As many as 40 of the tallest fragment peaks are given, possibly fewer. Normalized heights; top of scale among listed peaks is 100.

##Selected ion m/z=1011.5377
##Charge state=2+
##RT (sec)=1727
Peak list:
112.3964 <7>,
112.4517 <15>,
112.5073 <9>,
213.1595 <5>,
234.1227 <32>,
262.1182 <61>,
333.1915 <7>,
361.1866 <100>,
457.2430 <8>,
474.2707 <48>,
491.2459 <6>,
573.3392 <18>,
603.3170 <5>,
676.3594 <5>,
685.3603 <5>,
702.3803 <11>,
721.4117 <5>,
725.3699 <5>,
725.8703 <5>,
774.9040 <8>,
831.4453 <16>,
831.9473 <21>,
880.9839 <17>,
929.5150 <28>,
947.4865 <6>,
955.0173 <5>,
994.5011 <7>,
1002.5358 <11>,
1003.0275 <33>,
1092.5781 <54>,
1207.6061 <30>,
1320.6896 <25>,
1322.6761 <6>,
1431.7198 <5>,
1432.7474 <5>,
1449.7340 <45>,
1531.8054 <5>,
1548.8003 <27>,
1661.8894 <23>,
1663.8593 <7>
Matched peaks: 213.1595 (internal VL) | 234.1227 (a2) | 262.1182 (b2) | 333.1915 (a3) | 361.1866 (b3) | 457.2430 (b4-NH3) | 474.2707 (b4) | 491.2459 (y4) | 573.3392 (b5) | 676.3594 (y6) | 685.3603 (b6-NH3) | 702.3803 (b6) | 725.3699 (y12++) | 725.8703 (y12++ 13C) | 774.9040 (y13++) | 831.4453 (y14++) | 831.9473 (y14++ 13C) | 880.9839 (y15++) | 929.5150 (y8) | 1002.5358 (precursor-H2O++) | 1003.0275 (precursor-NH3++) | 1092.5781 (y9) | 1207.6061 (y10) | 1320.6896 (y11) | 1431.7198 (y12-H2O) | 1449.7340 (y12) | 1548.8003 (y13) | 1661.8894 (y14)
Putative peptide: NFVLVELDYPRGKEQSK, 99%
Modified residues: none
Calculated mass: 2021.0582 Da
Precursor mass error: +1.3 ppm
Explained intensity: 89%
Backbone bonds with an ion: 10 of 16
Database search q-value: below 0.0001
Taxon: Akkermansia muciniphila

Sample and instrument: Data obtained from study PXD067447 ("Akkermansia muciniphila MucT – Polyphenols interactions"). Taxonomy: Akkermansia muciniphila ATCC BAA-835. Experimental condition: strain: MucT (ATCC BAA-835); material: cells; medium: basal medium; treatment: vehicle control; time: 21 h. Proteins were cut into peptides with trypsin. MS2 spectra: HCD, acquired on Orbitrap Exploris 480.